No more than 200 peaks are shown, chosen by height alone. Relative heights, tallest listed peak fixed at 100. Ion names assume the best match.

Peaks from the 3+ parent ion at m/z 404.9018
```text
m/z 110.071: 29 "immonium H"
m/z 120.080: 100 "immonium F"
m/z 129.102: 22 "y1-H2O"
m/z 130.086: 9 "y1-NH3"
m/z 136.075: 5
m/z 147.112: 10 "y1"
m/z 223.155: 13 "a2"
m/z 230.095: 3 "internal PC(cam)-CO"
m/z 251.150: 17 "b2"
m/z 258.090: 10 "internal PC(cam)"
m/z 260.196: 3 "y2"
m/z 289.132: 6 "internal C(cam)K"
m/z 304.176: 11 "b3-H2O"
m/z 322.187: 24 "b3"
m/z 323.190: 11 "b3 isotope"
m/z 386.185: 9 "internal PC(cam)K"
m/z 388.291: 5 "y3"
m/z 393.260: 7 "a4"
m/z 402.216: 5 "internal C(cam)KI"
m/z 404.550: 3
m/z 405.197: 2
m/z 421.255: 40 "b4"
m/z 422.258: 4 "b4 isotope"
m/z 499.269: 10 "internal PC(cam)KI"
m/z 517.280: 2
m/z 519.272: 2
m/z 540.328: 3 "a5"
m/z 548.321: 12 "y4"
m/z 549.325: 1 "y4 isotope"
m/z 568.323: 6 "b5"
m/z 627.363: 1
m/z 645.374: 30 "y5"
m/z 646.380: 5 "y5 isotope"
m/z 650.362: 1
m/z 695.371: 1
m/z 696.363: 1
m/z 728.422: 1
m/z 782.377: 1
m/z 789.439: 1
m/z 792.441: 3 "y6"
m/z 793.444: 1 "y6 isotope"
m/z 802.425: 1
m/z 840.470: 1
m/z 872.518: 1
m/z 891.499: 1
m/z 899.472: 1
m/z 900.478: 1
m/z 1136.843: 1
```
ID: HIAVFPC(cam)KIK (confidence 99%)
Theoretical neutral mass: 1211.6849 Da
Error: -1.1 ppm
Intensity explained: 95%
Cleavages seen: 8 of 9
Protein's organism: Homo sapiens
Order taken from the database: H1-I2

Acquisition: organism=Homo sapiens. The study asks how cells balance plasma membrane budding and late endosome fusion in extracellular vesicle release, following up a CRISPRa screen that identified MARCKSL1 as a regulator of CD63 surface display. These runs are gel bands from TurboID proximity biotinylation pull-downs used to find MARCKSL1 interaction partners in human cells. For digestion, trypsin was used. Peptide fragmentation: HCD.